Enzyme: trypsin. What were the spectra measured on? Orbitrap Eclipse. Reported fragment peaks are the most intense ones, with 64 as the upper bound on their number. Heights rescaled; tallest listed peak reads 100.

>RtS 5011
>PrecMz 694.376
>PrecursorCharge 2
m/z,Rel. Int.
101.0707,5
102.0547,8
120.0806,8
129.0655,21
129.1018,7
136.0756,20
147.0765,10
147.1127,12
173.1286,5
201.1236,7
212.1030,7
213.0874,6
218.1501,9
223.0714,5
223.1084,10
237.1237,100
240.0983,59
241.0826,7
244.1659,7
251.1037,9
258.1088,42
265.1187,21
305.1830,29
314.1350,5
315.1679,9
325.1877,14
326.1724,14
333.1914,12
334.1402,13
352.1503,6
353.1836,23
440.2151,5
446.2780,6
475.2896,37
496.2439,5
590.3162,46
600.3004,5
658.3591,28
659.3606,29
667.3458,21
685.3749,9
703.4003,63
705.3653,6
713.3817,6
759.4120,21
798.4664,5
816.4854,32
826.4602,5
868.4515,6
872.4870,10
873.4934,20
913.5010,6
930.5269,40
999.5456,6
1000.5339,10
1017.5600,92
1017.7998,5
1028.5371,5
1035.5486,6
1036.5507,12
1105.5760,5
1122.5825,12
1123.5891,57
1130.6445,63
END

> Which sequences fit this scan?
EQLSNLLDGLSAK
P(correct): 99%

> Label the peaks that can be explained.
101.0707 = Imm-Q | 102.0547 = a1+ | 129.1018 = y1-H2O+ | 147.1127 = y1+ | 201.1236 = y2-NH3+ | 218.1501 = y2+ | 240.0983 = b2-H2O+ | 241.0826 = b2-NH3+ | 258.1088 = b2+ | 305.1830 = y3+ | 315.1679 = LSN internal | 353.1836 = b3-H2O+ | 440.2151 = b4-H2O+ | 475.2896 = y5+ | 590.3162 = y6+ | 667.3458 = b6-H2O+ | 685.3749 = precursor-H2O++ | 703.4003 = y7+ | 798.4664 = y8-H2O+ | 816.4854 = y8+ | 913.5010 = y9-NH3+ | 930.5269 = y9+ | 999.5456 = y10-H2O+ | 1000.5339 = y10-NH3+ | 1017.5600 = y10+ | 1130.6445 = y11+